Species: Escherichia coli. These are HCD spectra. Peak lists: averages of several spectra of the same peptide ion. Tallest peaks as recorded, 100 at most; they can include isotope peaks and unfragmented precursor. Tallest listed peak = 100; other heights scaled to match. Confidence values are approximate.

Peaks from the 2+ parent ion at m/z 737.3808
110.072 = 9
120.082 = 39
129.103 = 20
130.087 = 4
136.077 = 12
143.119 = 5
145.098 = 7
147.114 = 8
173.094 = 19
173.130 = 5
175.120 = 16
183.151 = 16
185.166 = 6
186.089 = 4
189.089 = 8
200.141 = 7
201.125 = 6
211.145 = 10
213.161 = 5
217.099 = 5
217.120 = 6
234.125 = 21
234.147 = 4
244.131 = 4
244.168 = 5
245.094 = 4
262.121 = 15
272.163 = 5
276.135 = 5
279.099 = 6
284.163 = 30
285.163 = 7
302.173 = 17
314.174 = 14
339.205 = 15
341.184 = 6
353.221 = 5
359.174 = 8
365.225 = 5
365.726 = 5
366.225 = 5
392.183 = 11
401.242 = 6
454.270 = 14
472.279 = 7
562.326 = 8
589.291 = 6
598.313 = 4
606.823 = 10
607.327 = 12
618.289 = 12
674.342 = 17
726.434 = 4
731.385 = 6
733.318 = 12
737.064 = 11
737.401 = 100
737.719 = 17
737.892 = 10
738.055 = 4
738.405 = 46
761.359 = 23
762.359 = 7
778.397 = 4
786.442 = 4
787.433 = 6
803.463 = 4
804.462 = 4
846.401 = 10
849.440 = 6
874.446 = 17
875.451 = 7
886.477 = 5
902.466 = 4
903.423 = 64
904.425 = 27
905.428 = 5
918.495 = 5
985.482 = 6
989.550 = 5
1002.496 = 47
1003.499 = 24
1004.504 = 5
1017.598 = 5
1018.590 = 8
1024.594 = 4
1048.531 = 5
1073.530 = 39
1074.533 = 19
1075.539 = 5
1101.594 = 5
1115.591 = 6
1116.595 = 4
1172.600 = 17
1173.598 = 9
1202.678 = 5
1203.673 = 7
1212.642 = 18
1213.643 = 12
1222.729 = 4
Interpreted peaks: {"175.120": "y1", "618.289": "y5", "733.318": "y6", "846.401": "y7", "903.423": "y8", "1002.496": "y9", "1073.530": "y10", "1172.600": "y11", "189.089": "b2", "302.173": "b3", "401.242": "b4", "472.279": "b5", "284.163": "b3-H2O", "454.270": "b5-H2O", "285.163": "b3-H2O 13C", "904.425": "y8 13C", "905.428": "y8 13C2", "1003.499": "y9 13C", "1004.504": "y9 13C2", "1074.533": "y10 13C", "1075.539": "y10 13C2", "1173.598": "y11 13C"}
Hits:
#1 TSIVAVGLDEQGER (prob. 0.99)
Modifications: none
Chemical formula: C61H104N18O24
Calculated mass: 1472.7471 Da
Bond coverage: 9 of 13
Residues the ladder does not order: T1-S2, E10-E13